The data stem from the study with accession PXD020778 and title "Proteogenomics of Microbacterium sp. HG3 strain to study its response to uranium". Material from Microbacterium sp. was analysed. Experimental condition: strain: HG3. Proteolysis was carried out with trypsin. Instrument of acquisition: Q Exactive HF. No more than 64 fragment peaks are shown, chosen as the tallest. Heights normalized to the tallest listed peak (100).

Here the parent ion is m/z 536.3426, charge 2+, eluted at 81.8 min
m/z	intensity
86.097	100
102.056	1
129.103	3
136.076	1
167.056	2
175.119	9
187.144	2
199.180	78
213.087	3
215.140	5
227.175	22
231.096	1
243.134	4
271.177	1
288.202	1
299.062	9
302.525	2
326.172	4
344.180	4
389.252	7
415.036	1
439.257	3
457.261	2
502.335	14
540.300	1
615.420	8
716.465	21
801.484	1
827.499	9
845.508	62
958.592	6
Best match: LIETLLTLR [0.99]
Mods: none | Formula: C49H90N12O14 | Monoisotopic mass: 1070.6699 Da | Precursor error: +0.7 ppm
Explained peaks: imm L/I = 86.097 | imm E = 102.056 | y1 = 175.119 | int. TL-CO = 187.144 | a2 = 199.180 | int. ET-H2O = 213.087 | int. TL = 215.140 | b2 = 227.175 | int. ET = 231.096 | int. IE = 243.134 | y2-NH3 = 271.177 | y2 = 288.202 | int. IET-H2O = 326.172 | int. IET = 344.180 | y3 = 389.252 | b4-H2O = 439.257 | b4 = 457.261 | y4 = 502.335 | y5 = 615.420 | y6 = 716.465 | y7-H2O = 827.499 | y7 = 845.508 | y8 = 958.592